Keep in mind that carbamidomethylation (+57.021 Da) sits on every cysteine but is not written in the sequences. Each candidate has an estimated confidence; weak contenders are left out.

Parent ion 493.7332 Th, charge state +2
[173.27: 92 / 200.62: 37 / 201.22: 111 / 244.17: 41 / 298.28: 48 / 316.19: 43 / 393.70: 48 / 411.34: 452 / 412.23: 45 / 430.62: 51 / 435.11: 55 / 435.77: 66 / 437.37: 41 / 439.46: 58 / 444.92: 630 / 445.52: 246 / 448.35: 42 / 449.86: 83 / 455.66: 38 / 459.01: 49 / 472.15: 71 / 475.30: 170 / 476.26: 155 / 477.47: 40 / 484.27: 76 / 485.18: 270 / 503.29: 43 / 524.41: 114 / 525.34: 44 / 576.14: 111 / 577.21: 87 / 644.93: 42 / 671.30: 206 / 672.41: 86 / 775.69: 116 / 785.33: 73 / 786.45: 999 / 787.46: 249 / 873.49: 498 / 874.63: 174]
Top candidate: ISDFLS[Phospho]PK, secure, 99%
Cleavages seen: 6 of 7
Neutral mass: 985.452 Da
Residues the ladder does not order: P7-K8
Fragment assignments:
- 786.45: y6
- 444.92: p-H3PO4++
- 873.49: y7
- 411.34: y3
- 787.46: y6 13C
- 671.30: y5
- 874.63: y7 13C
- 775.69: y7-H3PO4
- 524.41: y4
- 201.22: b2
- 173.27: a2
- 672.41: y5 13C
- 393.70: y6++
- 298.28: b3-H2O
- 412.23: y3 13C
- 525.34: y4 13C
- 316.19: b3
- 437.37: y7++
- 244.17: y2

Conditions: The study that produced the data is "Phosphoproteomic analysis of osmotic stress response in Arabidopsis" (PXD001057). The sample is from Arabidopsis thaliana. Sample conditions: strain: Columbia-0; genotype: wild type; time: 10 d growth, 5 min treatment; medium: modified Murashige and Skoog liquid medium with 1% sucrose; extract: soluble fraction, phosphopeptides enriched by TiO2; fraction: SCX fraction 5. Run on LTQ Orbitrap. The fragment scans are low resolution (about ±0.5 m/z).